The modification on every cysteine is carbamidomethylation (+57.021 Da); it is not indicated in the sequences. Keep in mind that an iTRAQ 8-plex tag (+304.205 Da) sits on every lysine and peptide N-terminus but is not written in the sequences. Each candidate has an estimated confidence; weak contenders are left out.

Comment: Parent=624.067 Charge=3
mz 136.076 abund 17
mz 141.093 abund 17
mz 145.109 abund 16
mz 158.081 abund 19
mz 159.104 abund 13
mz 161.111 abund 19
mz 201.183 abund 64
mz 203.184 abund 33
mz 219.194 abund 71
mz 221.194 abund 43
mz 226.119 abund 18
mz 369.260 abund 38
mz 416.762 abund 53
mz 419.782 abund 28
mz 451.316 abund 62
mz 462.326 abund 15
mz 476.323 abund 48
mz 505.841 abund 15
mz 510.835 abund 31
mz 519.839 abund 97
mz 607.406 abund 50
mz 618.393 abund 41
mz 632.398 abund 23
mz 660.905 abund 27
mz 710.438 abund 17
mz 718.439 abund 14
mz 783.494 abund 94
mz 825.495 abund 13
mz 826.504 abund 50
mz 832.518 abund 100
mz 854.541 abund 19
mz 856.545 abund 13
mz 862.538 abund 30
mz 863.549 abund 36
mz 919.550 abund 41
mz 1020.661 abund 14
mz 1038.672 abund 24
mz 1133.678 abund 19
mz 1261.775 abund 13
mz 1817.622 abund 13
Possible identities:
1) KTLSPQGVK - high, 99%
PTMs: only the fixed ones
Molecular formula: C63[13C]21H148N21[15N]3O22
Calculated mass: 1869.1816 Da
Backbone bonds with an ion: 7 of 8
Fragment assignments: y_5 at 832.52; b_4^2 at 519.84; y_1 at 451.32; y_5^2 at 416.76; y_3 at 607.41; b_3^2 at 476.32; precursor-NH3^3 at 618.39; y_6 at 919.55; b_1^2 at 369.26; b_4-H2O^2 at 510.84; b_2^2 at 419.78; b_7^2 at 660.91; b_4 at 1038.67; b_6^2 at 632.40; y_8 at 1133.68; int(PQ) at 226.12; b_8^2 at 710.44; y_4-NH3 at 718.44; b_4-H2O at 1020.66

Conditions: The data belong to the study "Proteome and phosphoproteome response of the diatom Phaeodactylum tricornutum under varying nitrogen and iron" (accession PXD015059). Species of origin: Phaeodactylum tricornutum. Conditions of this sample: material: cells; fraction: fraction 1. The data come from LTQ Orbitrap Velos.